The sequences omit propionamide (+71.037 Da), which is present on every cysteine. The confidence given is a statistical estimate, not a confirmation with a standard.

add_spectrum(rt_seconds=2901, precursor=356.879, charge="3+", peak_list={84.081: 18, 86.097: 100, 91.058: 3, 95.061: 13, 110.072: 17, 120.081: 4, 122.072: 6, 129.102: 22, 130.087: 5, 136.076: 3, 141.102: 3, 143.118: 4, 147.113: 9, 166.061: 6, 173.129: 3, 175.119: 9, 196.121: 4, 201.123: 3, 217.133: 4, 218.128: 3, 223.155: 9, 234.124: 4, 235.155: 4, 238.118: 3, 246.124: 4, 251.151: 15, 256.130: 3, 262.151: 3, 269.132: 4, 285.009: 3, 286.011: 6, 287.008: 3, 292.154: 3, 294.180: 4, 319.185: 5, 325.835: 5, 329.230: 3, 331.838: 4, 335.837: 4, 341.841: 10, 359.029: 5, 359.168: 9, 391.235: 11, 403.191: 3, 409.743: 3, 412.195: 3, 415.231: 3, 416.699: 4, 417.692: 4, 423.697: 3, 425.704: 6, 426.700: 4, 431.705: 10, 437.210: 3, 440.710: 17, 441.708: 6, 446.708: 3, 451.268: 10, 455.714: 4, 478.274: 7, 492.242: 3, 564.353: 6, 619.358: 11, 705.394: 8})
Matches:
1. IHIGEKPFK (confidence 95%)
Modified residues: none
Theoretical neutral mass: 1067.6128 Da
Share of listed intensity explained: 50%
Observed mass: 1067.615 Da
Order not shown by the fragments: G4-K6
What each peak is:
86.097 → L/I immonium
129.102 → y1-H2O
84.081 → K-NH3 immonium
110.072 → H immonium
251.151 → b2
391.235 → y3
223.155 → a2
147.113 → y1
705.394 → y6
478.274 → y8(2+)
319.185 → y8(3+)
130.087 → y1-NH3
120.081 → F immonium
294.180 → y2
196.121 → y3(2+)
409.743 → y7(2+)

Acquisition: The biological material was derived from Homo sapiens. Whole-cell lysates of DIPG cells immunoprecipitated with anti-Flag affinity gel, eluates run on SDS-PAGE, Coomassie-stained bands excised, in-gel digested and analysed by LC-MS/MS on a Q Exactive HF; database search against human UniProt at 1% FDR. Sample conditions: material: anti-Flag immunoprecipitate from whole-cell lysate; extract: Flag affinity pull-down, SDS-PAGE gel bands. Digestion: trypsin. Run on Q Exactive HF, fragmented with HCD.